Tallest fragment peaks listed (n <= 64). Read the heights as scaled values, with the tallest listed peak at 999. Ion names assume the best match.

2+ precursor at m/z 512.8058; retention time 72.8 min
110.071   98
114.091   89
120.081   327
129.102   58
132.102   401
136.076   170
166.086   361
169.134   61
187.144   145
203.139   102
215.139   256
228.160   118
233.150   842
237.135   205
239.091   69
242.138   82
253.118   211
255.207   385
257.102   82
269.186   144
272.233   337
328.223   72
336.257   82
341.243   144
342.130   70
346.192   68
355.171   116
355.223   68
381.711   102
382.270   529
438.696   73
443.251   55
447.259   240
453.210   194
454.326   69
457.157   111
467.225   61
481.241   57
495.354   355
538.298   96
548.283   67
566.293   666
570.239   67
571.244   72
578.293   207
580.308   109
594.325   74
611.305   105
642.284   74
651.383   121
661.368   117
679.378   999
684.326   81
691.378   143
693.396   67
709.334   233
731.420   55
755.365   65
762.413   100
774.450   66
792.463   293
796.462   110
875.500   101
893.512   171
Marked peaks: b6 (679.378), y2 (233.150), b5 (566.293), y1 (132.102), b7 (792.463), y2-H2O (215.139), b8²⁺ (447.259), b2 (237.135), b4 (453.210), b8 (893.512), a6 (651.383), b6-H2O (661.368), b8-H2O (875.500), imm H (110.071), a5 (538.298), y1-H2O (114.091), y3-H2O (328.223), b5-H2O (548.283), b7-H2O (774.450), internal HSEI (467.225), internal SEII (443.251)
Possible identities:
1. VHSEIIITL | 0.99
Mods: none
Monoisotopic mass: 1023.5964 Da
Mass error: +0.6 ppm
Share of listed intensity explained: 46%
Cleavages seen: 6 of 8
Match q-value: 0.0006
Protein: Trafficking protein particle complex subunit 11 (TRAPPC11, Q7Z392)
Protein's organism: Homo sapiens
Residues the ladder does not order: V1-H2, S3-E4

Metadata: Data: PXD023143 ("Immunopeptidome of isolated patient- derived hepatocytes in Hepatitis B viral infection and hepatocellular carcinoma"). Species: Homo sapiens. Conditions of this sample: extract: HLA-I bound peptides (immunoprecipitation). No digest: the peptides were measured without adding a protease. Instrument: Orbitrap Fusion Lumos, HCD.